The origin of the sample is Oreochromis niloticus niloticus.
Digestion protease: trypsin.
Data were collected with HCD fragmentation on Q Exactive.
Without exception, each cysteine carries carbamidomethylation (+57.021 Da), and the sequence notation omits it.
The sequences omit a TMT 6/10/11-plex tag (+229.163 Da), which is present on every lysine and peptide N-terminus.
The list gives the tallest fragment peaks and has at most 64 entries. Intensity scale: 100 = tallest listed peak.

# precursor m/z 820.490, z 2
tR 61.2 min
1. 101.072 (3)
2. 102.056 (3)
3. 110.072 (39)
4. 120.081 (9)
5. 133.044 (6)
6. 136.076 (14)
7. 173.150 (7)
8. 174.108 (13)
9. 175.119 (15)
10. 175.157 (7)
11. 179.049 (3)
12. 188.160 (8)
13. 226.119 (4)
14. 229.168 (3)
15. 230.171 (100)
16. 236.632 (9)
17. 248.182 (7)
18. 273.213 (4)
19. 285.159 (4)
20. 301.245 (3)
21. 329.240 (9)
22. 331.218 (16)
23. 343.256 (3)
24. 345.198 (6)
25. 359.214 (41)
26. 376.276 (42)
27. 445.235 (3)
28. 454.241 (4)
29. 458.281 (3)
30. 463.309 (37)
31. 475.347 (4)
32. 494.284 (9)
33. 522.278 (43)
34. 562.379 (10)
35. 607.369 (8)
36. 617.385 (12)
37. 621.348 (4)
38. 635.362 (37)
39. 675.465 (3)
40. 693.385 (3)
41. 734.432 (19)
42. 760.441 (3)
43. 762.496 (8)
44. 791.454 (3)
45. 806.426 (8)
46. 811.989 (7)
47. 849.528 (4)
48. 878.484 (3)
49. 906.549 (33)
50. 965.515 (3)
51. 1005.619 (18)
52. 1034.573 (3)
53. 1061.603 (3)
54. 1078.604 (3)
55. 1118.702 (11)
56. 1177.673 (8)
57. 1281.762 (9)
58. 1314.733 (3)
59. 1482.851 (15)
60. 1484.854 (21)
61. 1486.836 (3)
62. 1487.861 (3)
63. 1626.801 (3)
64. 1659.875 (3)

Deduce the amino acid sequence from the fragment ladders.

The neutral mass calculated from the precursor m/z 820.490 and charge 2+ is 1638.965 Da.

y ions in order from the C-terminus, measured from water plus a proton (19.018):
y1 376.276: +357.258 = K(+229.16)
y2 463.309: +87.033 = S
y3 562.379: +99.070 = V
y4 675.465: +113.086 = L/I
y5 762.496: +87.031 = S
y6 849.528: +87.032 = S
y7 906.549: +57.021 = G
y8 1005.619: +99.070 = V
y9 1118.702: +113.083 = L/I
y10 1281.762: +163.060 = Y
MH+ exceeds the last y ion by 358.21, corresponding to E with the terminal +229.16

b series, N-terminal residue first, counted from a proton (1.007):
b1 359.214: +358.207 = E with the terminal +229.16
b2 522.278: +163.064 = Y
b3 635.362: +113.084 = L/I
b4 734.432: +99.070 = V
b5 791.454: +57.022 = G
b6 878.484: +87.030 = S
b7 965.515: +87.031 = S
b8 1078.604: +113.089 = L/I
b9 1177.673: +99.069 = V
Subtract the last b ion from the whole peptide (MH+, less water): 444.29 = a gap, perhaps K(+229.16) + S

So the match is EYLVGSSLVSK, and its mass works out to 1638.960 Da. The ladders do not distinguish L from I.

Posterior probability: 99%
Identified fragments:
y1: 376.276
y2: 463.309
y3: 562.379
y4: 675.465
y5: 762.496
y6: 849.528
y7: 906.549
y8: 1005.619
y9: 1118.702
y10: 1281.762
b1: 359.214
b2: 522.278
b3: 635.362
b4: 734.432
b5: 791.454
b6: 878.484
b7: 965.515
b8: 1078.604
b9: 1177.673
a1: 331.218
a2: 494.284
a3: 607.369
immonium E: 102.056
immonium Y: 136.076
tag ion: 230.171